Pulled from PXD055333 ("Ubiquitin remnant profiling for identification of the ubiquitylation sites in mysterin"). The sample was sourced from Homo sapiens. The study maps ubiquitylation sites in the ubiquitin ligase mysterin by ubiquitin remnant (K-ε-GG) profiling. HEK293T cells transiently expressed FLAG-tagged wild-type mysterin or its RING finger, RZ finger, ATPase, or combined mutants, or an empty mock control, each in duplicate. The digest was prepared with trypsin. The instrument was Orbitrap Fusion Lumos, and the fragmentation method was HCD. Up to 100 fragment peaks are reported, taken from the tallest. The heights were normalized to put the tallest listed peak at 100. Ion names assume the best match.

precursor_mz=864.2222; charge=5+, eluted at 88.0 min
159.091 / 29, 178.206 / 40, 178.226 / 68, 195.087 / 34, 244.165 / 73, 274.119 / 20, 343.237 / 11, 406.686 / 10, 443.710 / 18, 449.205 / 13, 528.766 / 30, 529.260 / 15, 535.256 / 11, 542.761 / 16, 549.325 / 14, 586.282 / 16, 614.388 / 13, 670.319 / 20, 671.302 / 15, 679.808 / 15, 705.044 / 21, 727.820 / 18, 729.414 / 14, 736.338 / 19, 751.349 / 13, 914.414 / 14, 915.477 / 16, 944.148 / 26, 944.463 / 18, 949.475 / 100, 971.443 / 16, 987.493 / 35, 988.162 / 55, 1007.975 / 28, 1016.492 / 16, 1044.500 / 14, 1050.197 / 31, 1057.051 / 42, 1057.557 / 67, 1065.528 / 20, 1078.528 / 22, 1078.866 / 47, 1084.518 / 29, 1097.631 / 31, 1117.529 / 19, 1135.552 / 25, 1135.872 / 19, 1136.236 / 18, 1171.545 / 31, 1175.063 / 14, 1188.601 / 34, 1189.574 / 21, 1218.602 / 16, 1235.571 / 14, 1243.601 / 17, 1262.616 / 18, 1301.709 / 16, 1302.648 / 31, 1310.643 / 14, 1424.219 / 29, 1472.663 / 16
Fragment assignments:
* 244.165 = y2
* 343.237 = y3
* 614.388 = y6
* 729.414 = y7
* 1188.601 = y10
* 1301.709 = y11
* 1007.975 = y18^2
* 1189.574 = y21^2
* 949.475 = y26^3
* 987.493 = y27^3
* 1078.528 = y29^3
* 195.087 = b2
* 751.349 = b6
* 914.414 = b7
* 971.443 = b8
* 1084.518 = b9
* 542.761 = b9^2
* 1171.545 = b10
* 586.282 = b10^2
* 736.338 = b12^2
* 670.319 = b11-H2O^2
* 727.820 = b12-NH3^2
* 274.119 = int. SW
* 159.091 = imm W
* 1078.866 = y29^3 13C
Likeliest peptide: GHQK[GG]EGYGLSWNPNLSGHLLSASDDHTIC[Carbamidomethyl]LWDISAVPK
Match probability: 90%
Mass error: +0.9 ppm; Protein match: Histone-binding protein RBBP4 (RBBP4, Q09028); Protein's organism: Homo sapiens; Residues the ladder does not order: G1-H2, Q3-G6, P13-G17, H18-L20, S21-T27, C29-W31, I33-A35, P37-K38